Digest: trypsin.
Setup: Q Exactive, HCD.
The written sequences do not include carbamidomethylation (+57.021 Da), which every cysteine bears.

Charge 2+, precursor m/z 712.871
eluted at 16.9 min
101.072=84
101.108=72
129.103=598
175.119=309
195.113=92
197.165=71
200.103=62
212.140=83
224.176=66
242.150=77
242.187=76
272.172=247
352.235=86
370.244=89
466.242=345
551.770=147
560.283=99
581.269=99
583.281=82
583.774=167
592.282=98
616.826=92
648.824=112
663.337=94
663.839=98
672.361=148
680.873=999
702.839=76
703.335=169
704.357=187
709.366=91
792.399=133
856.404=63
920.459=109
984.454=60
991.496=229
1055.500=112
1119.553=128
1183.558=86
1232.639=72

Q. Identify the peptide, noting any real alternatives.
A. KLQAQM[Oxidation]KDYQR (very strong)

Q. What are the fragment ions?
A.
175.119: y1
466.242: y3
581.269: y4
709.366: y5
856.404: y6
984.454: y7
1055.500: y8
1183.558: y9
592.282: y9^2
648.824: y10^2
242.187: b2
370.244: b3
792.399: y6-CH4SO
920.459: y7-CH4SO
991.496: y8-CH4SO
1119.553: y9-CH4SO
560.283: y9-CH4SO^2
583.281: y9-H2O^2
583.774: y9-NH3^2
1232.639: y10-CH4SO
616.826: y10-CH4SO^2
224.176: b2-H2O
352.235: b3-H2O
101.108: a1
680.873: precursor-CH4SO^2
704.357: precursor-NH3^2
101.072: imm. Q

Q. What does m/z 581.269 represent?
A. The peak at m/z 581.269 is y4: the last 4 residues (DYQR), charge 1+.

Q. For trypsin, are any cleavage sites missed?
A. Yes: after K1 and K7 (2 in all).

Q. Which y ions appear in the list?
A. y1, y3, y4, y5, y6, y7, y8, y9 and y10.

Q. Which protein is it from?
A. Myosin-10 (MYH10, P35580, Homo sapiens), residues 1649 to 1659.